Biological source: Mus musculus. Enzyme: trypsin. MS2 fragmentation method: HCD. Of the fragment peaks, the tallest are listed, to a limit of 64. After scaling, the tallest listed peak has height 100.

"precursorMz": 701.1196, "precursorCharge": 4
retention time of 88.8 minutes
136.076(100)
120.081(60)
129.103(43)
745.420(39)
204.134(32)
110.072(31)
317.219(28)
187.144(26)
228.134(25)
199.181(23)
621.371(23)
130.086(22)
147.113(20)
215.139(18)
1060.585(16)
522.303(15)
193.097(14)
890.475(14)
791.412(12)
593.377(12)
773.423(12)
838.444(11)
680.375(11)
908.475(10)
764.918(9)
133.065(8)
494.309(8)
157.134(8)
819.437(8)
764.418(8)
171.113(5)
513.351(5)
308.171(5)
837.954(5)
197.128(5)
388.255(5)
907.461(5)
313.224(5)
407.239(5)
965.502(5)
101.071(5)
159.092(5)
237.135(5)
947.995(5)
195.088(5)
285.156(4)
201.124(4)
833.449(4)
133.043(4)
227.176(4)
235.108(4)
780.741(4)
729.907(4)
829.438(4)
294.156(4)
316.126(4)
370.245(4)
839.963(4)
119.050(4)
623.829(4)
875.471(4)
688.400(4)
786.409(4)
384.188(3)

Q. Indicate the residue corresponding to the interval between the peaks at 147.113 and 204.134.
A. The two peaks differ by 57.021; this matches glycine (G), residue mass 57.021.

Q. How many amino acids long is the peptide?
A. Length: 27 residues.

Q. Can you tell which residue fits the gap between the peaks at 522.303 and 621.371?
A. They sit 99.068 apart, and that matches valine (V) (residue mass 99.068).

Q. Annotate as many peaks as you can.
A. 147.11 -> y1 +K, 204.13 -> y2 +G, 317.22 -> y3 +L, 688.40 -> y7, 745.42 -> y8 +G, 908.48 -> y9 +Y, 965.50 -> y10 +G, 215.14 -> b2 +TL, 522.30 -> b5 +IGH, 621.37 -> b6 +V, 833.45 -> b8 +PD, 623.83 -> b11²⁺ +QRE, 680.38 -> b12²⁺ +I, 729.91 -> b13²⁺ +V, 773.42 -> b14²⁺ +S, 875.47 -> b16²⁺ +FG, 129.10 -> y1-H2O, 130.09 -> y1-NH3, 890.48 -> y9-H2O, 197.13 -> b2-H2O, 764.42 -> b14-H2O²⁺, 837.95 -> b15-H2O²⁺, 838.44 -> b15-NH3²⁺, 187.14 -> a2, 494.31 -> a5, 593.38 -> a6, 171.11 -> internal IG, 195.09 -> internal GH, 199.18 -> internal LI-CO, 201.12 -> internal SL, 227.18 -> internal LI, 235.11 -> internal SF, 237.14 -> internal HV, 294.16 -> internal GHV, 308.17 -> internal IGH, 316.13 -> internal GGNS, 407.24 -> internal IGHV, 101.07 -> Q immonium, 110.07 -> H immonium, 120.08 -> F immonium, 136.08 -> Y immonium, 764.92 -> b14-H2O²⁺ iso1

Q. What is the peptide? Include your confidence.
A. TLIGHVPDQREIVSFGSGYGGNSLLGK (confident, 99%)

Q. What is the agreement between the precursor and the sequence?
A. Taking 701.1200 as the calculated m/z, the error equals -0.5 ppm.